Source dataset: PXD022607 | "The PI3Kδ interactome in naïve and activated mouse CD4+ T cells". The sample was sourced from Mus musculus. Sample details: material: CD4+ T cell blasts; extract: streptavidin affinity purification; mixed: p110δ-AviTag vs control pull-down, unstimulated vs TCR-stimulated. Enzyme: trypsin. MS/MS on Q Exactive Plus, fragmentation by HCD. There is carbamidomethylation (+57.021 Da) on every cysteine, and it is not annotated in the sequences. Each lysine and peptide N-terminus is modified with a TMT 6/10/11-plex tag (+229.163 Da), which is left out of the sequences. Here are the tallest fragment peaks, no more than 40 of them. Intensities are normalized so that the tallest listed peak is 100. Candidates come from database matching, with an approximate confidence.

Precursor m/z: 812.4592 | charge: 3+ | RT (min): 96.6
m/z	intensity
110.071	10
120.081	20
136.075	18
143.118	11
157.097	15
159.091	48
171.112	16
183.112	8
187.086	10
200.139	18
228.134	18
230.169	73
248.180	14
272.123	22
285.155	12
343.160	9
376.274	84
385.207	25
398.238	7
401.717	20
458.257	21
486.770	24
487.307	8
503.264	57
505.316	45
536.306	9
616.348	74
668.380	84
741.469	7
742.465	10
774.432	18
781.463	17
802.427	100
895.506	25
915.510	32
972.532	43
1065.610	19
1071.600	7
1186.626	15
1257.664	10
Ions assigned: 376.274 -> y1, 505.316 -> y2, 668.380 -> y3, 781.463 -> y4, 895.506 -> y5, 1065.610 -> y7, 503.264 -> b3, 616.348 -> b4, 802.427 -> b5, 915.510 -> b6, 972.532 -> b7, 1071.600 -> b8, 1186.626 -> b9, 1257.664 -> b10, 487.307 -> y2-H2O, 774.432 -> a5, 143.118 -> int. LG-CO, 157.097 -> int. GV, 171.112 -> int. LG, 200.139 -> int. LN-CO, 228.134 -> int. LN, 272.123 -> int. GVD, 285.155 -> int. GLN, 343.160 -> int. GVDA, 385.207 -> int. LGVD, 398.238 -> int. LGLN, 136.075 -> immonium Y, 159.091 -> immonium W, 230.169 -> cleaved tag
Peptide call: GTDLWLGVDALGLNIYEK
Conf.: 90%
Precursor mass error: +1.8 ppm | Protein: Ezrin (Ezr, P26040)